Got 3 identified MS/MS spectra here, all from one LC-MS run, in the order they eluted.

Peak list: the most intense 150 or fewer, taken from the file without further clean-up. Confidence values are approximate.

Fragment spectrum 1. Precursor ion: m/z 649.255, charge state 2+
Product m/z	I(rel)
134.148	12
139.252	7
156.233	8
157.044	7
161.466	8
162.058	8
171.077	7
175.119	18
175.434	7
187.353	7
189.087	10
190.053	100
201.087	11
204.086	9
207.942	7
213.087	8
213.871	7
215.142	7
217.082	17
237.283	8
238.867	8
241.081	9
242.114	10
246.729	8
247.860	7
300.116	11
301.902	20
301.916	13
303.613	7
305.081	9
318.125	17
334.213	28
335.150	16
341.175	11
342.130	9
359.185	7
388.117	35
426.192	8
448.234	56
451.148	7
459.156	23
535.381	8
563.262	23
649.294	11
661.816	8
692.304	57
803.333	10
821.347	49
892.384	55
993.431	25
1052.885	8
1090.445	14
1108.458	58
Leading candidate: [Acetyl]-M[Oxidation]DTAEEDIC[Carbamidomethyl]R
Probability: 0.99
Elemental formula: C49H80N14O23S2
Intensity explained: 70%
Cleavages seen: 9 of 9
Matched peaks: 190.053 b1 | 1108.458 y9 | 692.304 y5 | 448.234 y3 | 892.384 y7 | 821.347 y6 | 388.117 b3-18 | 993.431 y8 | 459.156 b4-18 | 563.262 y4 | 175.119 y1 | 318.125 y2-17 | 217.082 internal DT | 335.150 y2 | 1090.445 y9-18 | 134.148 reporter ion | 201.087 internal AE | 803.333 y6-18 | 189.087 internal DT-28 | 342.130 b3-64 | 241.081 b2-64 | 305.081 b2 | 162.058 a1

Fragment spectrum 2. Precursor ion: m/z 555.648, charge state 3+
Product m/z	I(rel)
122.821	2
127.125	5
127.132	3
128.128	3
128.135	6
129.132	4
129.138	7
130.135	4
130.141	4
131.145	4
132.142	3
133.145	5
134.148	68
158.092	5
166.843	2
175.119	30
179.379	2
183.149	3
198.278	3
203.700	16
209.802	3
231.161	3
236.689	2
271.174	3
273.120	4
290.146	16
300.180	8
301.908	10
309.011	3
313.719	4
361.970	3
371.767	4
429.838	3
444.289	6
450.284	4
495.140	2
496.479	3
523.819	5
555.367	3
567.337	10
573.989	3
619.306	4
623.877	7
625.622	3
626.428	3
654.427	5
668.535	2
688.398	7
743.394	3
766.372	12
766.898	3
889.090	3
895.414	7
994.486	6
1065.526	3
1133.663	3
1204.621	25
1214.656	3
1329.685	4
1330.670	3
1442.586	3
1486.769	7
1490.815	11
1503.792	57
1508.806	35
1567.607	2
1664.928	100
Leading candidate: [TMTpro]-RPIVEFSLEDR
Probability: 0.99
Elemental formula: C68[13C]7H122N18[15N]2O22
Intensity explained: 64%
Cleavages seen: 9 of 10
Matched peaks: 1664.928 precursor | 134.148 reporter ion | 175.119 y1 | 1204.621 y10 | 290.146 y2 | 766.372 y6 | 1490.815 b10 | 567.337 b7(2+) | 895.414 y7 | 688.398 b9(2+) | 129.138 reporter ion | 623.877 b8(2+) | 128.135 reporter ion | 994.486 y8 | 654.427 b3-17 | 127.125 reporter ion | 133.145 reporter ion | 523.819 b6(2+) | 158.092 y1-17 | 130.135 reporter ion | 273.120 y2-17 | 129.132 reporter ion | 131.145 reporter ion | 450.284 b5(2+) | 619.306 y5 | 130.141 reporter ion | 132.142 reporter ion | 127.132 reporter ion | 271.174 b2-17(2+) | 231.161 b1(2+) | 1133.663 b7 | 128.128 reporter ion

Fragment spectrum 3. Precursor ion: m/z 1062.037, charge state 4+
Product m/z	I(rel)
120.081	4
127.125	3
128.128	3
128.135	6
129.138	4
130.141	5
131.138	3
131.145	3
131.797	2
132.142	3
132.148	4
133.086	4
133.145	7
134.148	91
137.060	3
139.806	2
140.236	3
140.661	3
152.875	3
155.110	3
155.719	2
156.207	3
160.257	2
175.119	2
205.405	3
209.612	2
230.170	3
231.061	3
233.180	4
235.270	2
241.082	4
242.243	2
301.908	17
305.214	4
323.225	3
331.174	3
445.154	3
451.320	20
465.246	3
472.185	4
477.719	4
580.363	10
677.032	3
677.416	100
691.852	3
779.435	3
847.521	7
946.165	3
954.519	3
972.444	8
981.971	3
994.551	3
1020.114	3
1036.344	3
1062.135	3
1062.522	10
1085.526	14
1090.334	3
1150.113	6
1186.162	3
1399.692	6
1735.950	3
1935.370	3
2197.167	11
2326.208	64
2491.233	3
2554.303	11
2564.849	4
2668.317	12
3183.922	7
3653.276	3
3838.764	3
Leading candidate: [TMTpro]-C[Carbamidomethyl]SEGSFLLTTFPRPVTVEPMDQLDDEEGLPEK[TMTpro]
Probability: 0.90
Elemental formula: C174[13C]14H296N40[15N]4O62S2
Intensity explained: 69%
Cleavages seen: 10 of 31
Matched peaks: 677.416 y3 | 134.148 reporter ion | 2326.208 b18 | 451.320 y1 | 1085.526 b7 | 2197.167 b17 | 2554.303 b20 | 580.363 y2 | 972.444 b6 | 133.145 reporter ion | 847.521 y5 | 128.135 reporter ion | 130.141 reporter ion | 120.081 imm F | 132.148 reporter ion | 472.185 internal PMDQ | 305.214 cleaved tag | 129.138 reporter ion | 128.128 reporter ion | 131.145 reporter ion | 131.138 reporter ion | 465.246 b1 | 127.125 reporter ion | 132.142 reporter ion | 231.061 internal DD

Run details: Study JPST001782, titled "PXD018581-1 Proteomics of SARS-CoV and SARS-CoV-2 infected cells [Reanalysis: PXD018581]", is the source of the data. Recorded for this sample: organism: Homo sapiens; strain: H1299; material: cells. Proteins were cut into peptides with trypsin. Instrument for these spectra: Q Exactive HF-X.